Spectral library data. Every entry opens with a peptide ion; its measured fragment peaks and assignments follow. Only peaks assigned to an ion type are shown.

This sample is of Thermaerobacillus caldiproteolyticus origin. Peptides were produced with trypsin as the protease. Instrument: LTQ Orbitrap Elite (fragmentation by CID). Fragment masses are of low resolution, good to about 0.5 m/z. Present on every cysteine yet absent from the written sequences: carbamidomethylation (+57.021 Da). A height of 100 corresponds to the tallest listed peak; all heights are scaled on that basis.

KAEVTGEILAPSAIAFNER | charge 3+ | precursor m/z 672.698
418.4:19% y3
471.2:12% b9++
493.8:11% y9-H2O++
502.8:100% y9++
506.9:32% b10++
538.4:11% y10++
565.3:58% y4
566.3:16% y4 13C
625.5:26% b13-H2O++
634.8:31% b13++
636.4:45% y5
637.3:15% y5 13C
691.0:15% b14++
715.5:7% b7
726.7:44% b15++
749.4:40% y6
750.4:20% y6 13C
800.2:16% b16++
828.4:21% b8
829.6:7% b8 13C
907.5:7% y8
941.6:18% b9
942.5:8% b9 13C
986.6:6% y9-H2O
1004.6:73% y9
1005.7:28% y9 13C
1012.6:58% b10
1013.6:33% b10 13C
1075.8:6% y10
Reliability: high, 99%